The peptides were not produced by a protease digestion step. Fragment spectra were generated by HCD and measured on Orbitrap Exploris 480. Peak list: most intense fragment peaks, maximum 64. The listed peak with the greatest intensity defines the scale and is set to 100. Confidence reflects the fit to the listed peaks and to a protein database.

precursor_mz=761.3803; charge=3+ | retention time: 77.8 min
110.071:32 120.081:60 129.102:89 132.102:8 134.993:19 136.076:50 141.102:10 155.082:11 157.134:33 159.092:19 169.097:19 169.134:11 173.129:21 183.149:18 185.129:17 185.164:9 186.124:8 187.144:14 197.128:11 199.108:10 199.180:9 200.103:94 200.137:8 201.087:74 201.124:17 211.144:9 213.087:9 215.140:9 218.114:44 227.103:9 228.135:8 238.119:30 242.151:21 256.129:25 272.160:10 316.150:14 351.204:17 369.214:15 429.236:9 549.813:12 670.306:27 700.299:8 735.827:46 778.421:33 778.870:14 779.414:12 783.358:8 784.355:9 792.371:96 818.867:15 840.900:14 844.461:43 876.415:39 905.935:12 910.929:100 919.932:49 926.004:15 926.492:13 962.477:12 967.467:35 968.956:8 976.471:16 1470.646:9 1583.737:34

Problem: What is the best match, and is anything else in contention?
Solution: ALSFYDGYRHEMLPASLIQA
Probability correct: 99%

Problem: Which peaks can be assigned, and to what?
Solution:
110.071	immonium H
120.081	immonium F
136.076	immonium Y
141.102	int. PA-CO
157.134	a2
169.097	int. PA
173.129	int. LS-CO
183.149	int. LP-CO
185.129	b2
200.103	y2-H2O
201.087	y2-NH3
201.124	int. LS
211.144	int. LP
218.114	y2
238.119	int. PAS-H2O
242.151	int. IQ
256.129	int. PAS
272.160	b3
369.214	int. LPAS
670.306	b11^2+
735.827	b12^2+
783.358	b13-H2O^2+
792.371	b13^2+
840.900	b14^2+
876.415	b15^2+
910.929	b16-H2O^2+
919.932	b16^2+
967.467	b17-H2O^2+
976.471	b17^2+
1470.646	b12
1583.737	b13

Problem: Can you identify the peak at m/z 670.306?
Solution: m/z: 670.306 | Ion: b11^2+ | Description: the first 11 residues (ALSFYDGYRHE), charge 2+